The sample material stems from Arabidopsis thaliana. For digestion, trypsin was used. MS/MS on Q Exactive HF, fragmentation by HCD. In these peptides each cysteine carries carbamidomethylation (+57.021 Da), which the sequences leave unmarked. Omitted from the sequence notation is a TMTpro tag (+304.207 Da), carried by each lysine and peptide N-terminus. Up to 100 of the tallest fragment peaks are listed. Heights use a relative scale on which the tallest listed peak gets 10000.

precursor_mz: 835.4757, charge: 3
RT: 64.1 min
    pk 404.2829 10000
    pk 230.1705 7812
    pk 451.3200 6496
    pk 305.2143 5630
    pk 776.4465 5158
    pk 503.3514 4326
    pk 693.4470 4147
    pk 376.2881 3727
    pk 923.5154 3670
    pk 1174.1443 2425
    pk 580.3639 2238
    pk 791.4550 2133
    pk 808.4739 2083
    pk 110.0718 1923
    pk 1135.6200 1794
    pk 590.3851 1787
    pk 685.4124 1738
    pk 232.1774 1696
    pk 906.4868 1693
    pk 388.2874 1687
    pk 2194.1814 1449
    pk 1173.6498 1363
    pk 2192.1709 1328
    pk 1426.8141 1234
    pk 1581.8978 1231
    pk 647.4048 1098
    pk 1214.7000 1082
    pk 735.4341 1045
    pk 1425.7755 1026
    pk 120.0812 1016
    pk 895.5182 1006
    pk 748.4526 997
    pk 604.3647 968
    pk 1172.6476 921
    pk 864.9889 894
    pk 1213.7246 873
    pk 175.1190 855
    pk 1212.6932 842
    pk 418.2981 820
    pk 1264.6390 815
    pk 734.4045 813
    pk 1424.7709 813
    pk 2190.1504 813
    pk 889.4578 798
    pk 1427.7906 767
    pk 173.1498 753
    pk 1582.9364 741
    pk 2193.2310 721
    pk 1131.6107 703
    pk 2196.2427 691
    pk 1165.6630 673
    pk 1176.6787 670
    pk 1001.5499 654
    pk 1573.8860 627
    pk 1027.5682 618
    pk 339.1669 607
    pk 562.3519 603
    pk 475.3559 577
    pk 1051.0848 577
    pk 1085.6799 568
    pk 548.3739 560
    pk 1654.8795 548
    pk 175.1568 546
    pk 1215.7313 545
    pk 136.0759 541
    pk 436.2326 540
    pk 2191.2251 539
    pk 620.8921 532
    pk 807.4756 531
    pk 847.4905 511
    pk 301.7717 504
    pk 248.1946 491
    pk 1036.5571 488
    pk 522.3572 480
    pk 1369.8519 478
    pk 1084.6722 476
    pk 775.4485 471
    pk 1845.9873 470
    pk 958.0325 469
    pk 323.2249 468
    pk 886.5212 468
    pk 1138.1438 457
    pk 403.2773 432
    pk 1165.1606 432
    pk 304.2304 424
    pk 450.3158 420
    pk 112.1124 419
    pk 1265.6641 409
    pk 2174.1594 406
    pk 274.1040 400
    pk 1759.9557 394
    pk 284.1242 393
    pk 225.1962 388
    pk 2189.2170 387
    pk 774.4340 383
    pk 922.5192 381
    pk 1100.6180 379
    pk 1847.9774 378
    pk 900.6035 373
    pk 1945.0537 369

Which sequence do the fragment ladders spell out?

Precursor (3+) at m/z 835.4757: neutral mass 2503.405 Da.

y series, read from the C-terminus, starting from water plus a proton (19.018):
y1 451.3200: +432.3022 = K(+304.21)
y2 580.3639: +129.0439 = E
y3 693.4470: +113.0831 = L/I
y4 808.4739: +115.0269 = D
y 1581.8978: +773.4239 = a stretch that the mass alone does not identify
Delta (MH+ - last y): 922.51 = a stretch that the mass alone does not identify

b ladder (N-terminus first), start = proton (1.007):
b1 404.2829: +403.2756 = V with the terminal +304.21
b2 503.3514: +99.0685 = V
b3 590.3851: +87.0337 = S
b4 647.4048: +57.0197 = G
b5 776.4465: +129.0417 = E
b6 923.5154: +147.0689 = F
b 1264.6390: +341.1236 = a stretch that the mass alone does not identify

Joining the ladders at b 1264.6390 and y 808.4739: 432.31 = K(+304.21)

The steps fix VVSGEF[gap 341.1236]KDLEK, where a mass stands for residues that they leave open. Read L as L or I.

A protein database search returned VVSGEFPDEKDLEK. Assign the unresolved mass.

PDE accounts for the 341.1236 gap (calc. 341.122).
Total: 2503.399 Da calculated, 2503.405 Da from the precursor.

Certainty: 0.99
Peak identities: [(451.32, "y1+"), (580.36, "y2+"), (693.45, "y3+"), (808.47, "y4+"), (620.89, "y5++"), (685.41, "y6++"), (1581.90, "y8+"), (791.46, "y8++"), (864.99, "y9++"), (404.28, "b1+"), (503.35, "b2+"), (590.39, "b3+"), (647.40, "b4+"), (776.45, "b5+"), (923.52, "b6+"), (1264.64, "b9+"), (906.49, "b11++"), (562.35, "y2-H2O+"), (376.29, "a1+"), (475.36, "a2+"), (748.45, "a5+"), (895.52, "a6+"), (274.10, "internal SGE"), (774.43, "internal PDEK"), (889.46, "internal PDEKD"), (120.08, "F immonium"), (305.21, "whole tag")]